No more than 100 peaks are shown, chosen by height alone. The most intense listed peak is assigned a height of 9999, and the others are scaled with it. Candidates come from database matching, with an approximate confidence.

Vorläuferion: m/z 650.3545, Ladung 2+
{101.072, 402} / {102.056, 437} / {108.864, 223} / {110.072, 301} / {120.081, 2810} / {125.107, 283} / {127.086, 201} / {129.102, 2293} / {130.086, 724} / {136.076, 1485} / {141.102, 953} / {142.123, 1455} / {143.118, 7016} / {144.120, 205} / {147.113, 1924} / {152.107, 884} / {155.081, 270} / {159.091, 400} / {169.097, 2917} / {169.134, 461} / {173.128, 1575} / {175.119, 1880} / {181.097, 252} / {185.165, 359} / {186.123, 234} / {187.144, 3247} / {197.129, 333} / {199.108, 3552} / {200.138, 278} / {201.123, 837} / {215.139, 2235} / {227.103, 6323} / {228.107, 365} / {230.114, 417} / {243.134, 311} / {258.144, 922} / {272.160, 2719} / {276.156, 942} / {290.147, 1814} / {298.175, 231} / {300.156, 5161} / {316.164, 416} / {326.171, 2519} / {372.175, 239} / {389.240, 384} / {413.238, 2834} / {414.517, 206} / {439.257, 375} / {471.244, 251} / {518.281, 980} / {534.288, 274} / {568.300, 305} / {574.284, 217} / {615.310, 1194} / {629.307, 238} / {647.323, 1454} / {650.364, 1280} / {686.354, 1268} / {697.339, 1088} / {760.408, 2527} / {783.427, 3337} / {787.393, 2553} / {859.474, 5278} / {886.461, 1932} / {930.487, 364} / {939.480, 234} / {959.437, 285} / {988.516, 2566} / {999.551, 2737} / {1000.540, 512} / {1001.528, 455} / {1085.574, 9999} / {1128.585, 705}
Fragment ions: y_1+ +K 147.11, y_2+ +E 276.16, y_3+ +I 389.24, y_4+ +E 518.28, y_5+ +E 647.32, y_6+ +L 760.41, y_7+ +V 859.47, y_8+ +E 988.52, y_9+ +P 1085.57, b_2+ +LT 215.14, y_1-H2O+ 129.10, y_1-NH3+ 130.09, y_2-H2O+ 258.14, y_5-H2O+ 629.31, y_9-H2O++ 534.29, b_2-H2O+ 197.13, a_2+ 187.14, int(PEV) 326.17, int(LEE) 372.18, int(PEVL) 439.26, int(EVLE) 471.24, int(PEVLE) 568.30, int(PEVLEE) 697.34, immonium E 102.06
Sequences that fit:
1. LTPEVLEEIEK 0.99
Molecular formula: C58H98N12O21; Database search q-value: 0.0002; Precursor neutral mass: 1298.694 Da; Residues the ladder does not order: L1-T2

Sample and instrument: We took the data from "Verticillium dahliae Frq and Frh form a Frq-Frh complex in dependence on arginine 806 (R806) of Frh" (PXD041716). The analysed material came from Verticillium dahliae JR2. Enzymatic digestion was performed using trypsin. Analysis was carried out on Q Exactive HF. Note that fragments of known charge are reported as if singly charged.